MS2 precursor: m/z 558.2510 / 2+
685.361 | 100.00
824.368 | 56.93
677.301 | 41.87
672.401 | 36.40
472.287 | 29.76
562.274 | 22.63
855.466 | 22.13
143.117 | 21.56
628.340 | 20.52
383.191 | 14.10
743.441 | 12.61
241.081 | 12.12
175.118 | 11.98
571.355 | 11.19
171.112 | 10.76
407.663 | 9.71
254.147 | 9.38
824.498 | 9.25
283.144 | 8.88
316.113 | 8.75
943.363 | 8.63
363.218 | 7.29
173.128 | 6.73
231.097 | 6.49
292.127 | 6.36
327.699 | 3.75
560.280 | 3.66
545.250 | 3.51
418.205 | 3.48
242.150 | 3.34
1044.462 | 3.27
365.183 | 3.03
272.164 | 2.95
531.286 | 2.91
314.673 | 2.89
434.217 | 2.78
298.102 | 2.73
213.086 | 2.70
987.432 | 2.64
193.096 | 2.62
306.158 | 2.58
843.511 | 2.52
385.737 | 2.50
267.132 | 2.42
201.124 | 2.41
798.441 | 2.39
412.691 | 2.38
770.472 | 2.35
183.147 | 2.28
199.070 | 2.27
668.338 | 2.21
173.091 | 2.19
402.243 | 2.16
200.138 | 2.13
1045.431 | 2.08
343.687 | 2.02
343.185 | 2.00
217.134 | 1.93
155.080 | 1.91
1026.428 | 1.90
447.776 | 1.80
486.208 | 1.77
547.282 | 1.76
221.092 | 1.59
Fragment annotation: y1 at 175.118, b3 at 292.127, y2 at 306.158, y6++ at 412.691, y3 at 434.217, y4-NH3 at 545.250, y4 at 562.274, y5 at 677.301, y6 at 824.368, y7 at 987.432, y8 at 1044.462
Assignment: AGYFDQQMR
Conf.: 99%
Modifications: none
Elemental formula: C48H70N14O15S
Precursor mass error: +0.8 ppm
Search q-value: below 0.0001
Protein match: Cytoplasmic dynein 1 heavy chain 1 (DYNC1H1, Q14204)
Residues: 3517-3525
Measured neutral mass: 1114.487 Da
Peptide ends: one end was not made by the enzyme
Residues whose order the peaks leave open: none

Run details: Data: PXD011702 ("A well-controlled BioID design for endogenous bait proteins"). The sample material stems from Homo sapiens. Sample details: strain: HCT116; material: cells; treatment: doxorubicin and biotin; dose: doxorubicin 1 µM; biotin 50 µM; time: 24 h; medium: McCoy's 5A with dialyzed FBS; extract: streptavidin enrichment of biotinylated proteins. Protease: trypsin. The measurements were made on Q Exactive. The peak lists were processed by MaxQuant, which moves fragments of known charge to their 1+ m/z.